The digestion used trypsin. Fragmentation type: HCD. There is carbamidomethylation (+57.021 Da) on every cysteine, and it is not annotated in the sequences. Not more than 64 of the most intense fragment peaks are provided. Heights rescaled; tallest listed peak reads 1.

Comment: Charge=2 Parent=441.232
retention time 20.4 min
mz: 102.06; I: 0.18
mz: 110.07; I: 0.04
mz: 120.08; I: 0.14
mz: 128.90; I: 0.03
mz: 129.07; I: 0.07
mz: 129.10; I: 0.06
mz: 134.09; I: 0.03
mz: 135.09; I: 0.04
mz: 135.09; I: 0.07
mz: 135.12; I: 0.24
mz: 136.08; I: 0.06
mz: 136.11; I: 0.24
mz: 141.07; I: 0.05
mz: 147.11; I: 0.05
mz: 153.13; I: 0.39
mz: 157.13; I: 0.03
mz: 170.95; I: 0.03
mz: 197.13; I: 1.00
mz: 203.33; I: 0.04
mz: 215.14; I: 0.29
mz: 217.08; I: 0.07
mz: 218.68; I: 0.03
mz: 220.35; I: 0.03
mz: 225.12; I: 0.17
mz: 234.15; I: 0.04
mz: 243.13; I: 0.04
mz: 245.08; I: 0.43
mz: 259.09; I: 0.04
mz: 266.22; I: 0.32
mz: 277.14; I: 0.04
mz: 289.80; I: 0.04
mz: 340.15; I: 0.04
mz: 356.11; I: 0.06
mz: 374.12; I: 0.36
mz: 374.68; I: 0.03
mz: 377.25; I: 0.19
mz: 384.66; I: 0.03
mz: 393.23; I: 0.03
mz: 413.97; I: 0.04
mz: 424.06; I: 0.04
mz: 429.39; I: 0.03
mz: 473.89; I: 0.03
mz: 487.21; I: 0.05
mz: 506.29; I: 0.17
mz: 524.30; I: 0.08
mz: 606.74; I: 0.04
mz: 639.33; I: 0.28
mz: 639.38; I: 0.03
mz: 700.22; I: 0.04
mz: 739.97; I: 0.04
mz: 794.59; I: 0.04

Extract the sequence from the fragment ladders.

The uncharged mass of the precursor at m/z 441.232 (2+) is 880.449 Da.

y ions: C-terminus first, starting mass water plus a proton (19.018):
y1 153.13: +134.11 = K(+6.02)
y2 266.22: +113.09 = L/I
y4 524.30: +258.08 = possibly E + E
y5 639.33: +115.03 = D
MH+ - last y ion: 242.13 = perhaps E + L/I, or K + N (order unknown)

b ladder, read from the N-terminal end, beginning with a proton (1.007):
b2 243.13: +242.12 = perhaps E + L/I, or K + N (order unknown)
b4 487.21: +244.08 = perhaps D + E, or M(+15.99) + P (order unknown)
From the final b ion to the full peptide (MH+, water subtracted): 376.24 = an unread stretch

From b 487.21, y 524.30 and the neutral mass: 129.05 = E
From b 487.21, y 266.22 and the neutral mass: 129.03 = E

So far the sequence reads {242.12}DEELK[Label:13C(6)], with masses in place of the unread parts. Each L may be isoleucine.

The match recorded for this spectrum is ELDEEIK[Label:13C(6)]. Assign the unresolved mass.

The gap of 242.12 is EL, calculated 242.127.
Its calculated mass is 880.449 Da, and the precursor gives 880.449.

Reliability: 95%
Marked peaks: 102.06 a1 | 135.12 y1-H2O | 136.11 y1-NH3 | 153.13 y1 | 215.14 a2 | 217.08 DE-CO internal | 225.12 b2-H2O | 243.13 b2 | 245.08 DE internal | 259.09 EE internal | 266.22 y2 | 340.15 b3-H2O | 356.11 DEE-H2O internal | 374.12 DEE internal | 377.25 y3-H2O | 487.21 b4 | 506.29 y4-H2O | 524.30 y4 | 639.33 y5